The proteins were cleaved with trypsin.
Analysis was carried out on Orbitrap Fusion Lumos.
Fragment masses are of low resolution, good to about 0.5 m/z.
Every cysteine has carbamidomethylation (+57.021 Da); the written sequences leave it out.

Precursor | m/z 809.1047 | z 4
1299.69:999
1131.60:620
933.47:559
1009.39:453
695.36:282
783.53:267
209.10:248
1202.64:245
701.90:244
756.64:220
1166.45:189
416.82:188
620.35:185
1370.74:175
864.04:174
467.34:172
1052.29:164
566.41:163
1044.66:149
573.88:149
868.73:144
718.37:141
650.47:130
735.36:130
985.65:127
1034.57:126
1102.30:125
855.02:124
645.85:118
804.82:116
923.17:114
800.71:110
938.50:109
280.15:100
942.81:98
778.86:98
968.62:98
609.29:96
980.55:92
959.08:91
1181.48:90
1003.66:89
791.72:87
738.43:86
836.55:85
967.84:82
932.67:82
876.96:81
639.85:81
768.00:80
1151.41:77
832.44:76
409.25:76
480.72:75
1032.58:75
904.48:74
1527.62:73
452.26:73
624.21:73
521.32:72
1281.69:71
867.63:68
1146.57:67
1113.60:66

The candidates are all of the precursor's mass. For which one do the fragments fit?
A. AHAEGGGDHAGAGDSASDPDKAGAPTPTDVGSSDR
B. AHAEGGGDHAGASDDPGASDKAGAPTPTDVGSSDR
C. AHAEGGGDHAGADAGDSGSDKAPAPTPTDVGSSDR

C, which is AHAEGGGDHAGADAGDSGSDKAPAPTPTDVGSSDR. Matches (b and y ions) = 30 for A, 29 for B and 42 for C.

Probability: 99%
Peaks accounted for: 521.32 y5; 620.35 y6; 735.36 y7; 836.55 y8; 933.47 y9; 467.34 y9^2+; 1034.57 y10; 1131.60 y11; 566.41 y11^2+; 1202.64 y12; 1299.69 y13; 650.47 y13^2+; 1370.74 y14; 923.17 y19^2+; 980.55 y20^2+; 1044.66 y22^2+; 1102.30 y23^2+; 1166.45 y25^2+; 904.48 y29^3+; 942.81 y31^3+; 985.65 y32^3+; 209.10 b2; 280.15 b3; 409.25 b4; 695.36 b8; 832.44 b9; 416.82 b9^2+; 452.26 b10^2+; 480.72 b11^2+; 1146.57 b13; 573.88 b13^2+; 609.29 b14^2+; 868.73 b20^2+; 932.67 b21^2+; 967.84 b22^2+; 645.85 b22^3+; 1052.29 b24^2+; 701.90 b24^3+; 1151.41 b26^2+; 718.37 y7-17; 1113.60 y11-18; 1281.69 y13-18; 959.08 b22-18^2+; 1009.39 y21^2+ or y33^3+; 804.82 precursor-18^4+